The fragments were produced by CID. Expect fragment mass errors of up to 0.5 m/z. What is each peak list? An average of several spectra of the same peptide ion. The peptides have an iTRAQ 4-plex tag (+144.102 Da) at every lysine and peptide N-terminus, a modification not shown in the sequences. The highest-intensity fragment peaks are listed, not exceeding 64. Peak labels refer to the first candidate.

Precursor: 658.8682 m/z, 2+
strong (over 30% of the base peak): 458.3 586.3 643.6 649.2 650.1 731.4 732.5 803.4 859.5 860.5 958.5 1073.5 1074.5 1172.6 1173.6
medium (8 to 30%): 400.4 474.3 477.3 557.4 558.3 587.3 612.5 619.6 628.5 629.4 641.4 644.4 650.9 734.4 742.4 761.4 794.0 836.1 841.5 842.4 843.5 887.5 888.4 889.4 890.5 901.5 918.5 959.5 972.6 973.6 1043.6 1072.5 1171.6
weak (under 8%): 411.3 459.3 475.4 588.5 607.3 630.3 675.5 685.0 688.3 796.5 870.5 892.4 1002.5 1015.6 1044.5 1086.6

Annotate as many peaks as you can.
- 474.3: y4
- 587.3: y5 +I
- 731.4: y7 +GS
- 859.5: y8 +Q
- 958.5: y9 +V
- 1073.5: y10 +D
- 458.3: b3 +VDV
- 586.3: b4 +Q
- 972.6: b8
- 1043.6: b9 +A
- 842.4: y8-17
- 1015.6: a9
- 650.1: p-18^2
- 459.3: b3 M+1
- 588.5: y5 M+1
- 732.5: y7 M+1
- 860.5: y8 M+1
- 959.5: y9 M+1
- 973.6: b8 M+1
- 1044.5: b9 M+1
- 1074.5: y10 M+1

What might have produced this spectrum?
  VDVQGSIEAVR (confidence 99%)